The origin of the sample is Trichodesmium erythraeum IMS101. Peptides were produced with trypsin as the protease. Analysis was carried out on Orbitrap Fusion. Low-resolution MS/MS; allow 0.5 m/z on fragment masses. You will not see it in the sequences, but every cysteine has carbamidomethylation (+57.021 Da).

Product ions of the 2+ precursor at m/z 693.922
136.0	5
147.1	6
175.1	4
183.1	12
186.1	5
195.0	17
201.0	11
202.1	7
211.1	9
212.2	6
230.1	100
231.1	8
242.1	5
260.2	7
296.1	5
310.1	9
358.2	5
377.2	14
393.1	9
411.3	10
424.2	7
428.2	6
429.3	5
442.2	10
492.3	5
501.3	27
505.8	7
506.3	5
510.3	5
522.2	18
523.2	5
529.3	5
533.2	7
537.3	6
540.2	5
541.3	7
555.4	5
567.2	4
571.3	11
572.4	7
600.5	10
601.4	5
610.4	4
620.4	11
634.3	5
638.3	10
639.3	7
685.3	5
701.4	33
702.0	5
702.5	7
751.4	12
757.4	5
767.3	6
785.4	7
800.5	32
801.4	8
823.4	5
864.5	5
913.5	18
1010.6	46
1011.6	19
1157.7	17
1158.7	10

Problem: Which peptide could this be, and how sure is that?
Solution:
- TQFPLVTVGALIK (99%)

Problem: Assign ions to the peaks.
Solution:
y1+	147.1
y2+	260.2
y5+	501.3
y6+	600.5
y7+	701.4
y8+	800.5
y9+	913.5
y10+	1010.6
y10++	505.8
y11+	1157.7
b2+	230.1
b3+	377.2
y2-H2O+	242.1
y8+ isotope	801.4
y10+ isotope	1011.6
y11+ isotope	1158.7

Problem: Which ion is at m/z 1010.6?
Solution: The peak at m/z 1010.6 is y10+: the last 10 residues (PLVTVGALIK), charge 1+.